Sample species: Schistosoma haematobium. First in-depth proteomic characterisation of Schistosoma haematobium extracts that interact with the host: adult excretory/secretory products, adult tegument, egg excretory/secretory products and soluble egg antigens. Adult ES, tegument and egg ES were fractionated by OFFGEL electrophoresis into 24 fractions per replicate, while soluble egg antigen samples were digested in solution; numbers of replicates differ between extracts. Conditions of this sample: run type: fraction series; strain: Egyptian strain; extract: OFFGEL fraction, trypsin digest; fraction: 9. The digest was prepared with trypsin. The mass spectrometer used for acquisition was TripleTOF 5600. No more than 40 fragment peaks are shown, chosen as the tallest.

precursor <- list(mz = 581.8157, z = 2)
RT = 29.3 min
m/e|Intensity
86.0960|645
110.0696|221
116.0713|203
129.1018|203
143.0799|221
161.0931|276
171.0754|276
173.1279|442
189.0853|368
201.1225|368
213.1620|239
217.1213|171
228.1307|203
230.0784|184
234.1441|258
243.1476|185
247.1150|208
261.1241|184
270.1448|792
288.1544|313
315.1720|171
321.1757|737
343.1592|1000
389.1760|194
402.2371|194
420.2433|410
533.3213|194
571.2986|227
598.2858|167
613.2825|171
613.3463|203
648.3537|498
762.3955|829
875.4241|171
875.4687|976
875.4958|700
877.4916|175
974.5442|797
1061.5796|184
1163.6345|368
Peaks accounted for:
ion	m/z
y2	234.1441
y3	321.1757
y4	420.2433
y6	648.3537
y7	762.3955
y9	974.5442
y10	1061.5796
b2	189.0853
b3	288.1544
y1-H2O	129.1018
y4-H2O	402.2371
b2-H2O	171.0754
b3-H2O	270.1448
b6-NH3	613.2825
a2	161.0931
internal-ND	230.0784
internal-LND	343.1592
imm(L/I)	86.0960
Sequences that fit: {"TSVLNDLVSSK": "99%"}
Mods: none
Monoisotopic mass: 1161.6241 Da
Mass error: -6.2 ppm
Intensity explained: 57%
Cleavages seen: 8 of 10
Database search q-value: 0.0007
From protein: RRM domain-containing protein (MS3_00002593, A0A922LM70)
Protein positions: 645-655
Precursor neutral mass: 1161.617 Da